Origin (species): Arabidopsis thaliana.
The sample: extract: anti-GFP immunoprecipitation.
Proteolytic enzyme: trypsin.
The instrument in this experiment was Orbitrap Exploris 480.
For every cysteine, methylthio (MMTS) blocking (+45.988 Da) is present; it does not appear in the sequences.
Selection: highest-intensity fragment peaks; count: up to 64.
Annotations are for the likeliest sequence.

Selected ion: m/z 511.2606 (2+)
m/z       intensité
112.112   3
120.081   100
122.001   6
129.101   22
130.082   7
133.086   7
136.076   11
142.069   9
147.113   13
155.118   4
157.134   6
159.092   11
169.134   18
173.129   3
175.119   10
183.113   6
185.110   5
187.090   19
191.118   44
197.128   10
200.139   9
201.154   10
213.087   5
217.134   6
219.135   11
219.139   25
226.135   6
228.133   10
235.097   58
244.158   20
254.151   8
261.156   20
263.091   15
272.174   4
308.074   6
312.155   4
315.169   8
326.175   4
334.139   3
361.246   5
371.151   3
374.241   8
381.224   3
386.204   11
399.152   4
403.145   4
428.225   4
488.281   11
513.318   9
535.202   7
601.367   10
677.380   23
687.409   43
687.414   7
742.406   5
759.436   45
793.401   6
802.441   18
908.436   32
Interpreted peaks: 235.097 a2; 759.436 y7; 908.436 y8; 129.101 y1-H2O; 261.156 y2; 263.091 b2; 147.113 y1; 488.281 y4; 386.204 ASLN internal; 601.367 y5; 374.241 y3; 315.169 SLN internal; 308.074 CAS internal; 742.406 y7-NH3; 403.145 b4-H2O
Candidate peptides:
1) LCASLNINK (99%)
Mods: only the fixed ones | Chemical formula: C42H76N12O13S2 | Theoretical neutral mass: 1020.5096 Da | Precursor error: -2.9 ppm | Cleavages seen: 7 of 8 | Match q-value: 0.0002 | Protein match: Protein THYLAKOID FORMATION 1, chloroplastic (THF1, Q9SKT0) | Position in protein: 225-233 | Precursor neutral mass: 1020.507 Da | Stretches of unproven order: A3-S4